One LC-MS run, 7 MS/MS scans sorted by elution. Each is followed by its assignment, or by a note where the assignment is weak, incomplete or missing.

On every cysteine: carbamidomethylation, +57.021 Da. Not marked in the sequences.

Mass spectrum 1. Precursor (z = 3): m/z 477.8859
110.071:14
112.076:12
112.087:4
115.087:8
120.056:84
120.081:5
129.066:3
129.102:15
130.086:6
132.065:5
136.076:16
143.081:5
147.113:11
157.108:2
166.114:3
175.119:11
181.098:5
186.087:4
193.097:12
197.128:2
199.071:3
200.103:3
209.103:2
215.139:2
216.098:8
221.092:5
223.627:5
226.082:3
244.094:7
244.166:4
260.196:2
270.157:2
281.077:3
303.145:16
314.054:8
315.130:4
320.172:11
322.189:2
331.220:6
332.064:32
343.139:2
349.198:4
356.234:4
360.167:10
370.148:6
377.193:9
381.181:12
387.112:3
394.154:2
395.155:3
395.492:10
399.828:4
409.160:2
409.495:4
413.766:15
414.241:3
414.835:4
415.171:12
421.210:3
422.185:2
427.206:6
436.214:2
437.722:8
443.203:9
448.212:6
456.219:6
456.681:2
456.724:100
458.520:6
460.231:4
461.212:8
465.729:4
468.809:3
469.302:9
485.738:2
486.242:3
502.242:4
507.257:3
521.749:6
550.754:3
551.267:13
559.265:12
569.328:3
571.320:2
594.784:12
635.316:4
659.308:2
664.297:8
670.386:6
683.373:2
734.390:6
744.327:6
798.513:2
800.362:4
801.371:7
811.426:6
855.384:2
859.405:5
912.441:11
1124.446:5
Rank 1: NEANEIAEDDRR
Chance of being right: 90%
Molecular formula: C55H90N20O25; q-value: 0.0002; Order not fixed by the main ion series: A7-D9
Fragment ions:
| m/z | ion |
|---|---|
| 112.087 | immonium R-NH3 |
| 157.108 | y1-H2O |
| 166.114 | y2^2 |
| 175.119 | y1 |
| 216.098 | a2 |
| 223.627 | y3^2 |
| 226.082 | b2-H2O |
| 244.094 | b2 |
| 315.130 | b3 |
| 331.220 | y2 |
| 381.181 | y6^2 |
| 437.722 | y7^2 |
| 502.242 | y8^2 |
| 550.754 | y9-NH3^2 |
| 559.265 | y9^2 |
| 594.784 | y10^2 |
| 659.308 | y11^2 |
| 744.327 | y6-NH3 |

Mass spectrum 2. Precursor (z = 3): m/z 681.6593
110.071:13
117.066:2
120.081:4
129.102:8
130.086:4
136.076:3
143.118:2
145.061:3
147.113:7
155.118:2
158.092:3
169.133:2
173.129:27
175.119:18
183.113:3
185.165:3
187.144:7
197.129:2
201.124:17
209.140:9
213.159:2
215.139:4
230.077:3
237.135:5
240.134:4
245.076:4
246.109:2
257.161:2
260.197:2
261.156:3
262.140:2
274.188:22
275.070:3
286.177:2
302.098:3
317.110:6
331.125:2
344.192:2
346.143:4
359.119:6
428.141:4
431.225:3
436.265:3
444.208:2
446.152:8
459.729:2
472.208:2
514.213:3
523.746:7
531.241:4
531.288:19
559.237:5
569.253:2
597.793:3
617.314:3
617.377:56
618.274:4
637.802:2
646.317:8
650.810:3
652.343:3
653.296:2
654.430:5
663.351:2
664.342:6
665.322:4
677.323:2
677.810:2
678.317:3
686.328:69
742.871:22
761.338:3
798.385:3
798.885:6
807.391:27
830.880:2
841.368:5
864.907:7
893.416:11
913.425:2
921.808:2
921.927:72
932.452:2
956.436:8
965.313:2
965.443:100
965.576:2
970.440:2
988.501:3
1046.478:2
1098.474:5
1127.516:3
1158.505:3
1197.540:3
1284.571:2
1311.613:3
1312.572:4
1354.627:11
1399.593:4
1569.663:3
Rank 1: no peptide assigned

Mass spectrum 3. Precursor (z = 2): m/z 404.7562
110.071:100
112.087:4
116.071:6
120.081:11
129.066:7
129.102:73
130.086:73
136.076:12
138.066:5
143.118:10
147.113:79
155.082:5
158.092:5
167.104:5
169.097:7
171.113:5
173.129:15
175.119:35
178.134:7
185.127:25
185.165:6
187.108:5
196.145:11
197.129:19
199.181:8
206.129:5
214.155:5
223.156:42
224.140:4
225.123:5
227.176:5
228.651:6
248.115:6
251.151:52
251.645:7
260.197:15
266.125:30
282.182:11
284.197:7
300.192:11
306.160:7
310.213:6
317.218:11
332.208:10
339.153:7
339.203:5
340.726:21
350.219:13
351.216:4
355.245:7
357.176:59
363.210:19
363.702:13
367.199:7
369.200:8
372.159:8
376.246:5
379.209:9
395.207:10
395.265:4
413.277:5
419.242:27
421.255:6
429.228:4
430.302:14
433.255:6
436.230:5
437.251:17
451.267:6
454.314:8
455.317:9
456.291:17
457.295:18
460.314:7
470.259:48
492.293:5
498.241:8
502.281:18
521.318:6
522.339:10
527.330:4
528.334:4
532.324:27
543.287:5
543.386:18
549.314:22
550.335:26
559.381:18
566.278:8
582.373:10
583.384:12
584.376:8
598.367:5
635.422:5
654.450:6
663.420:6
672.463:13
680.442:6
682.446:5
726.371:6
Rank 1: GAHILGIK
Chance of being right: 99%
Molecular formula: C37H65N11O9; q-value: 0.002; Order not fixed by the main ion series: none
Fragment ions:
| m/z | ion |
|---|---|
| 110.071 | immonium H |
| 129.066 | b2 |
| 129.102 | y1-H2O |
| 130.086 | y1-NH3 |
| 147.113 | y1 |
| 248.115 | b3-H2O |
| 260.197 | y2 |
| 266.125 | b3 |
| 284.197 | internal ILG |
| 300.192 | y3-NH3 |
| 317.218 | y3 |
| 340.726 | y6^2 |
| 351.216 | a4 |
| 376.246 | y7^2 |
| 379.209 | b4 |
| 413.277 | y4-NH3 |
| 421.255 | internal HILG |
| 430.302 | y4 |
| 492.293 | b5 |
| 521.318 | a6 |
| 543.386 | y5 |
| 549.314 | b6 |
| 663.420 | y6-NH3 |
| 680.442 | y6 |

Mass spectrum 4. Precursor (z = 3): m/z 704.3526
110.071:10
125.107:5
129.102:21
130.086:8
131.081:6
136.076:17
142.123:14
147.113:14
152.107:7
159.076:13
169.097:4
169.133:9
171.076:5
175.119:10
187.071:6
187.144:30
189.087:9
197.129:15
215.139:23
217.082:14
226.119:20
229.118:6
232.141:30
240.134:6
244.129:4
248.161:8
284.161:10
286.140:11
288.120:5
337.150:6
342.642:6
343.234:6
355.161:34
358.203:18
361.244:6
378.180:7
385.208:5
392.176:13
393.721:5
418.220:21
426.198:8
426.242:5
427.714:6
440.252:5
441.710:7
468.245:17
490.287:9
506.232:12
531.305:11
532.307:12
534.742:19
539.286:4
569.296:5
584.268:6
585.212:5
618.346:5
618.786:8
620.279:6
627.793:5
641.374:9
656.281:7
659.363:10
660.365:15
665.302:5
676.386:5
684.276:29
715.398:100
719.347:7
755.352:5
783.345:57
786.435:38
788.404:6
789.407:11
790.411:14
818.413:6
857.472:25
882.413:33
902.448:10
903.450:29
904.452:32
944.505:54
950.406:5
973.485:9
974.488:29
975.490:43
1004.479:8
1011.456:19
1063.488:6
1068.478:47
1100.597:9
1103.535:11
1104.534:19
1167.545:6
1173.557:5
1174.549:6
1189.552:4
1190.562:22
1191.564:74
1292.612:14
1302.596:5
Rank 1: M(ox)AGDHGVVVEGVSAAPQEITK
Chance of being right: 98%
Molecular formula: C89H147N25O32S; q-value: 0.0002; Order not fixed by the main ion series: M1-G6
Fragment ions:
| m/z | ion |
|---|---|
| 110.071 | immonium H |
| 129.102 | y1-H2O |
| 130.086 | y1-NH3 |
| 131.081 | internal SA-CO |
| 147.113 | y1 |
| 159.076 | internal SA |
| 169.097 | internal AP |
| 187.071 | internal EG |
| 187.144 | internal IT-CO |
| 197.129 | internal IT-H2O |
| 215.139 | internal IT |
| 226.119 | internal PQ |
| 229.118 | internal VE |
| 240.134 | internal AAP |
| 244.129 | internal GVS |
| 248.161 | y2 |
| 286.140 | internal VEG |
| 337.150 | internal PQE-H2O |
| 342.642 | b7^2 |
| 343.234 | y3-H2O |
| 355.161 | internal PQE |
| 358.203 | y6^2 |
| 361.244 | y3 |
| 385.208 | y7-NH3^2 |
| 392.176 | b8^2 |
| 393.721 | y7^2 |
| 426.198 | internal APQE |
| 441.710 | b9^2 |
| 468.245 | internal PQEI |
| 490.287 | y4 |
| 506.232 | b10^2 |
| 534.742 | b11^2 |
| 569.296 | internal PQEIT |
| 585.212 | b6 |
| 618.346 | y5 |
| 618.786 | b13-H2O^2 |
| 620.279 | b7-CH4SO |
| 627.793 | b13^2 |
| 656.281 | a7 |
| 684.276 | b7 |
| 715.398 | y6 |
| 719.347 | b8-CH4SO |
| 755.352 | a8 |
| 783.345 | b8 |
| 786.435 | y7 |
| 818.413 | b9-CH4SO |
| 857.472 | y8 |
| 882.413 | b9 |
| 944.505 | y9 |
| 1004.479 | b11-CH4SO |
| 1011.456 | b10 |
| 1068.478 | b11 |
| 1100.597 | y11 |
| 1167.545 | b12 |

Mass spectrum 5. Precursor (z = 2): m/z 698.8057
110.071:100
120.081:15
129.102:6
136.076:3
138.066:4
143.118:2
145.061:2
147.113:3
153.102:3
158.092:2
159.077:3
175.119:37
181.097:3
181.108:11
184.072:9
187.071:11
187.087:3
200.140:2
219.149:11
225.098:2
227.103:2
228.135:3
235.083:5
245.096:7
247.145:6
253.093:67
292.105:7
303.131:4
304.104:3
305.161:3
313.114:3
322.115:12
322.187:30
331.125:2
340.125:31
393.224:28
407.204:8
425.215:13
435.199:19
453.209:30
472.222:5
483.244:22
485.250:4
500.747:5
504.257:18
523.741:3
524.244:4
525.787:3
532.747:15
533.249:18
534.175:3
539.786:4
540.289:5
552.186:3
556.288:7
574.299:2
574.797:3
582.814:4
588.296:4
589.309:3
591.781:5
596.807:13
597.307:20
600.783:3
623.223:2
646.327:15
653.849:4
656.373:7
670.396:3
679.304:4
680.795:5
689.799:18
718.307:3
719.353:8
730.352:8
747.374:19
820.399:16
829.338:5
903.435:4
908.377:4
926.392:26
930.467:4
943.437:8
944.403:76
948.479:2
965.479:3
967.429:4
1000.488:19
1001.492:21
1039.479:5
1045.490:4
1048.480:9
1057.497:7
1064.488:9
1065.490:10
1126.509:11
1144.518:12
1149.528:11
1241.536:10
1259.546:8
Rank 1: GSGEPM(ox)TYAYFR as its M+2 isotope
Chance of being right: 90%
Molecular formula: C62H87N15O20S; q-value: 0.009; Order not fixed by the main ion series: G1-S2, G3-E4
Fragment ions:
| m/z | ion |
|---|---|
| 120.081 | immonium F |
| 136.076 | immonium Y |
| 145.061 | b2 |
| 158.092 | y1-NH3 |
| 175.119 | y1 |
| 184.072 | b3-H2O |
| 303.131 | a4 |
| 305.161 | y2-NH3 |
| 313.114 | b4-H2O |
| 322.187 | y2 |
| 331.125 | b4 |
| 485.250 | y3 |
| 500.747 | y8-CH4SO^2 |
| 523.741 | y8-H2O^2 |
| 524.244 | y8-H2O^2 M+1 |
| 532.747 | y8^2 |
| 533.249 | y8^2 M+1 |
| 556.288 | y4 |
| 719.353 | y5 |
| 820.399 | y6 |
| 903.435 | y7-CH4SO |
| 967.429 | y7 |
| 1000.488 | y8-CH4SO |
| 1001.492 | y8-CH4SO M+1 |
| 1064.488 | y8 |
| 1065.490 | y8 M+1 |

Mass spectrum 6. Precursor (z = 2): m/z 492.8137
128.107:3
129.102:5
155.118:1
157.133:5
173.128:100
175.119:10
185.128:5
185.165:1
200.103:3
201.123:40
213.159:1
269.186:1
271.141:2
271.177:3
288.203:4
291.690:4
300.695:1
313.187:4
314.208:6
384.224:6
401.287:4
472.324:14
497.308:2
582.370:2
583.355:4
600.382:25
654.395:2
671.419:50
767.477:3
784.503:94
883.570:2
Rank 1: TVLAQAIIR
Chance of being right: 99%
Molecular formula: C44H81N13O12; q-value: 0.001; Order not fixed by the main ion series: none
Fragment ions:
| m/z | ion |
|---|---|
| 157.133 | internal LA-CO |
| 173.128 | a2 |
| 175.119 | y1 |
| 185.128 | internal LA |
| 185.165 | internal VL-CO |
| 200.103 | internal AQ |
| 201.123 | b2 |
| 213.159 | internal VL |
| 271.141 | internal AQA |
| 271.177 | y2-NH3 |
| 288.203 | y2 |
| 300.695 | y5^2 |
| 313.187 | internal LAQ |
| 314.208 | b3 |
| 384.224 | internal LAQA |
| 401.287 | y3 |
| 472.324 | y4 |
| 583.355 | y5-NH3 |
| 600.382 | y5 |
| 654.395 | y6-NH3 |
| 671.419 | y6 |
| 767.477 | y7-NH3 |
| 784.503 | y7 |
| 883.570 | y8 |

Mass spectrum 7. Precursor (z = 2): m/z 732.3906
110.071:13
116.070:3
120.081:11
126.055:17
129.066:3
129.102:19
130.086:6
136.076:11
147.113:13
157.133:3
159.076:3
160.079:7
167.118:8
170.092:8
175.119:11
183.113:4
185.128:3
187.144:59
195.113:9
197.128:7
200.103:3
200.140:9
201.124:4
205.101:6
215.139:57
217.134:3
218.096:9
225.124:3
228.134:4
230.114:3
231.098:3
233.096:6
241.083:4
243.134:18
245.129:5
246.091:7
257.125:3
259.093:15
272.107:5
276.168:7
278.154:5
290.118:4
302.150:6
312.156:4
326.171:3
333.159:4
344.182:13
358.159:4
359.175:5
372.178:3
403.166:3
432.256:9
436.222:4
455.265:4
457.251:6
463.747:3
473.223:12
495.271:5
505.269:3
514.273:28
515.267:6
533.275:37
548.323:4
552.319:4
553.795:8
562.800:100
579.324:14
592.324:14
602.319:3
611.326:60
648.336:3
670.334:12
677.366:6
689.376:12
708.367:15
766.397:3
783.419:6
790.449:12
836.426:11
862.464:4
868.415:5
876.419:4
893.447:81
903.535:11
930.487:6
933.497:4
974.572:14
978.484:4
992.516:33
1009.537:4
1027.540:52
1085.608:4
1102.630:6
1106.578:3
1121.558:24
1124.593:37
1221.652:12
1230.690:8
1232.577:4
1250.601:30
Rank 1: MTGAQAIIECLKK as its M+1 isotope
Chance of being right: 90%
Molecular formula: C62H111N17O19S2; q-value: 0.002; Order not fixed by the main ion series: M1-T2, C10-K12
Fragment ions:
| m/z | ion |
|---|---|
| 129.102 | y1-H2O |
| 130.086 | y1-NH3 |
| 147.113 | y1 |
| 205.101 | a2 |
| 233.096 | b2 |
| 272.107 | b3-H2O |
| 290.118 | b3 |
| 548.323 | y4 |
| 677.366 | y5 |
| 790.449 | y6 |
| 903.535 | y7 |
| 974.572 | y8 |
| 1085.608 | y9-NH3 |
| 1102.630 | y9 |
| 1230.690 | y11 |
Further peaks fit a co-eluting peptide: ELPPPFIHPGTMK, 2+, precursor 732.39. Ions: b2 243.134, y2 278.154, y4 436.222, y5 533.275, y6 670.334, y7 783.419, y8 930.487, y9 1027.540, y10 1124.593, y11 1221.652

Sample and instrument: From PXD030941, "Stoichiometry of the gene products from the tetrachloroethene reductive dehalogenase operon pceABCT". Taxonomy: Dehalobacter restrictus. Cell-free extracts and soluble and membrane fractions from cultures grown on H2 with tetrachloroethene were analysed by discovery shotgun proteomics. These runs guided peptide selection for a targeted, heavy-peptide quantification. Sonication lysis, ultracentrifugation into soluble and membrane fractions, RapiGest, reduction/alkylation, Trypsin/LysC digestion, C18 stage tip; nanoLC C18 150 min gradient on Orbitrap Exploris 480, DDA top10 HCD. Cleaved with trypsin. The mass spectrometer used was Orbitrap Exploris 480, with HCD as the fragmentation method.